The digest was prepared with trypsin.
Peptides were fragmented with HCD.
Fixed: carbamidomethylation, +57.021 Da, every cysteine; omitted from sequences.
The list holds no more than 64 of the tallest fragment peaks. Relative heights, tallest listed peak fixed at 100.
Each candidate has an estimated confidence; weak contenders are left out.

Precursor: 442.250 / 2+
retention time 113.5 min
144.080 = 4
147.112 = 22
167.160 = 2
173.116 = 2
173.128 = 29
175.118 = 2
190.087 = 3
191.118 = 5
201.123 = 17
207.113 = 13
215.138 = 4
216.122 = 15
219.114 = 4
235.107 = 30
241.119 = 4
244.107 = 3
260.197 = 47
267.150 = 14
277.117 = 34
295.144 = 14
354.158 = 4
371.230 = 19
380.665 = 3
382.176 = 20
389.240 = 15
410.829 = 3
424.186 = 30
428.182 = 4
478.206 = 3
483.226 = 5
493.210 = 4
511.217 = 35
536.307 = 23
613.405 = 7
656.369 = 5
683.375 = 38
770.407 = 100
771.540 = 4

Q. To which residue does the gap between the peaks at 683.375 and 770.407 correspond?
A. Between the peaks lies a gap of 87.032, matching serine (S), for which the residue mass is 87.032.

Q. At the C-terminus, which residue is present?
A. Lysine, written K.

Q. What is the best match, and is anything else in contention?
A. ISFFEIK
Conf.: 99%
Also possible: none

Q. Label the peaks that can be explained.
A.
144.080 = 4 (unknown)
147.112 = 22 (y1)
167.160 = 2 (unknown)
173.116 = 2 (unknown)
173.128 = 29 (a2)
175.118 = 2 (unknown)
190.087 = 3 (unknown)
191.118 = 5 (unknown)
201.123 = 17 (b2)
207.113 = 13 (internal SF-CO)
215.138 = 4 (unknown)
216.122 = 15 (unknown)
219.114 = 4 (unknown)
235.107 = 30 (internal SF)
241.119 = 4 (unknown)
244.107 = 3 (unknown)
260.197 = 47 (y2)
267.150 = 14 (internal FF-CO)
277.117 = 34 (internal FE)
295.144 = 14 (internal FF)
354.158 = 4 (unknown)
371.230 = 19 (y3-H2O)
380.665 = 3 (unknown)
382.176 = 20 (internal SFF)
389.240 = 15 (y3)
410.829 = 3 (unknown)
424.186 = 30 (internal FFE)
428.182 = 4 (unknown)
478.206 = 3 (unknown)
483.226 = 5 (unknown)
493.210 = 4 (unknown)
511.217 = 35 (internal SFFE)
536.307 = 23 (y4)
613.405 = 7 (unknown)
656.369 = 5 (unknown)
683.375 = 38 (y5)
770.407 = 100 (y6)
771.540 = 4 (unknown)

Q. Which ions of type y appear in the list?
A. y1, y2, y3, y4, y5 and y6.

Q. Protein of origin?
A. Outer membrane lipoprotein BamD-like domain-containing protein (B9G79_00120, A0A1Z3N3P2, Bdellovibrio bacteriovorus), residues 66 to 72 (not unique: other genes encoding it, 1).

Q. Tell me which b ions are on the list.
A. b2.

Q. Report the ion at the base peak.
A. The annotation at m/z 770.407 is y6, which stands for the last 6 residues (SFFEIK), charge 1+.